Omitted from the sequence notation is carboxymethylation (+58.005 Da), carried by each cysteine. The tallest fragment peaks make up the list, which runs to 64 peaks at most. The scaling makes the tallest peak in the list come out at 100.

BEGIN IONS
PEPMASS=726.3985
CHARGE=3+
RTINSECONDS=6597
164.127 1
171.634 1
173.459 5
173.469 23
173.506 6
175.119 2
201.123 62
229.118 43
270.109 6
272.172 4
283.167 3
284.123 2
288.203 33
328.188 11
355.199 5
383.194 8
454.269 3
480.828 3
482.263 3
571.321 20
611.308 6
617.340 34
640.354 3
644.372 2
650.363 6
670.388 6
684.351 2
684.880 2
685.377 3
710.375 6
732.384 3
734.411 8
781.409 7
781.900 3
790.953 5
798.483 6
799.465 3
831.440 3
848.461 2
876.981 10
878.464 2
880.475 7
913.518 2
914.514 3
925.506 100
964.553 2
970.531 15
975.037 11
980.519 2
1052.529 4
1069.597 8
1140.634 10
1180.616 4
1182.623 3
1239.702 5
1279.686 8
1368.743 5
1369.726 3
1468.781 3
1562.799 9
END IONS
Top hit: DIVPGDIVEVAVGDKVPADLR
Estimated probability: 0.50
Runners-up: DIVPGDIVEVAVGDKVPADIR, 0.50
Measured neutral mass: 2176.174 Da
Marked peaks (first sequence):
ion	m/z
y(1) +R	175.12
y(2) +L	288.20
y(5) +PAD	571.32
y(6) +V	670.39
y(7) +K	798.48
y(8) +D	913.52
y(9) +G	970.53
y(10) +V	1069.60
y(11) +A	1140.63
y(12) +V	1239.70
y(13) +E	1368.74
y(13)++	684.88
y(14)++ +V	734.41
y(15)++ +I	790.95
y(16)++ +D	848.46
y(17)++ +G	876.98
y(18)++ +P	925.51
y(18)+++	617.34
y(19)++ +V	975.04
y(19)+++	650.36
b(2) +DI	229.12
b(3) +V	328.19
b(5) +PG	482.26
b(7) +DI	710.38
a(2)	201.12
a(5)	454.27
int. PGD	270.11
int. PAD	284.12
int. PGDI	383.19
int. PGDIVE	611.31
y(13)++ 13C	685.38

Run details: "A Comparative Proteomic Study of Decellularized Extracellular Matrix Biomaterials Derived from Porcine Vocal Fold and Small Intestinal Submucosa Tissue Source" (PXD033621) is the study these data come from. The sample comes from Sus scrofa. Experimental condition: material: vocal fold; treatment: native (not decellularized). Protein digestion was performed with trypsin. The instrument used was Orbitrap Fusion.